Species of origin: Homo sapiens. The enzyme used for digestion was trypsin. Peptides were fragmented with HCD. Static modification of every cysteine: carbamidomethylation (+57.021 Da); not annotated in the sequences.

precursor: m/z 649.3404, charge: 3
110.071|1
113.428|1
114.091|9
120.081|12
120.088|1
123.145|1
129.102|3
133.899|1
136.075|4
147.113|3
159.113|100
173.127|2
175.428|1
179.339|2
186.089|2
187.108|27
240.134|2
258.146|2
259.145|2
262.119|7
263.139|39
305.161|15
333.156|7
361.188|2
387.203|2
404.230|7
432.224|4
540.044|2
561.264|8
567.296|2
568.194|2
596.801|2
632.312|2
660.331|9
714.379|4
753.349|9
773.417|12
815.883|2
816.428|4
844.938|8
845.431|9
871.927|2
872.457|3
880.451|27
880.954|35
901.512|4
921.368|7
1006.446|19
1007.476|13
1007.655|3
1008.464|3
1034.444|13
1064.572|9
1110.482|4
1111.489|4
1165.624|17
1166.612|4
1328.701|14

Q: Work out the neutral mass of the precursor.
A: That works out to 1944.999 Da: (m/z − 1.00728) × 3.

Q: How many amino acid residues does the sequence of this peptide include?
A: 18 residues in total.

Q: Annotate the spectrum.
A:
- Imm-F, 120.081
- y1-H2O, 129.102
- Imm-Y, 136.075
- y1, 147.113
- a2, 159.113
- internal AGG, 186.089
- b2, 187.108
- b3-H2O, 240.134
- b3, 258.146
- internal GGF, 262.119
- internal VY, 263.139
- internal AGGF, 333.156
- internal GGFV, 361.188
- y5, 561.264
- y6, 660.331
- y12++, 714.379
- y7, 773.417
- y14++, 816.428
- y15++, 844.938
- y16++, 880.451
- y16++ iso1, 880.954
- y8, 901.512
- y9, 1064.572
- y10, 1165.624

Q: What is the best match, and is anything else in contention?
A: SVAGGFVYTYKLVNNGEK (prob. 99%)